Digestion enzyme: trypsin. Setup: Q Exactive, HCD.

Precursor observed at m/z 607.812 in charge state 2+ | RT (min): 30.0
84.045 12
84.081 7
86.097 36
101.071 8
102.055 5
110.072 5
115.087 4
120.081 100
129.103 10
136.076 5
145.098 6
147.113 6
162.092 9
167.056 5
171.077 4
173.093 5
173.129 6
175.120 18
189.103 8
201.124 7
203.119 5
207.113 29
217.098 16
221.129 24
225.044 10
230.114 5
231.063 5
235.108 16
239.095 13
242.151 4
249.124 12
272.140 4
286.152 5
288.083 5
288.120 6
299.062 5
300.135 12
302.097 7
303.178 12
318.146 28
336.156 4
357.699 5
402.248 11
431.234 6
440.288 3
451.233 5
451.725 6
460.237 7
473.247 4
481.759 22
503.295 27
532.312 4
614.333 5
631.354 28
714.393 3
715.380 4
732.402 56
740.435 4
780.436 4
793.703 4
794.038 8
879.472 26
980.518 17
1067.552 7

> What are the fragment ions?
y1 (175.12), y2 (303.18), y3 (402.25), y4 (503.30), y5 (631.35), y6 (732.40), y7 (879.47), y8 (980.52), y9 (1067.55), b2 (235.11), b3 (336.16), y2-NH3 (286.15), y5-NH3 (614.33), y6-H2O (714.39), y6-NH3 (715.38), y6-H2O^2+ (357.70), y7-H2O^2+ (431.23), y8-H2O^2+ (481.76), b2-H2O (217.10), b3-H2O (318.15), a2 (207.11), internal TV-CO (173.13), internal TV (201.12), internal TF-CO (221.13), internal TQ (230.11), internal TF (249.12), Q-NH3 immonium (84.05), Q immonium (101.07), F immonium (120.08)

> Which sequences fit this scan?
FSTFTQTVQR
How sure: near certain, 99%
Could also be: none close

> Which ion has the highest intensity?
The peak at m/z 120.081 is assigned to F immonium, which represents the immonium ion of phenylalanine.

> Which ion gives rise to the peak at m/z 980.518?
The ion y8 gives the peak at m/z 980.518; it corresponds to the last 8 residues (TFTQTVQR), charge 1+.

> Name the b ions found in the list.
b2 and b3.

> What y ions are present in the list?
y1, y2, y3, y4, y5, y6, y7, y8 and y9.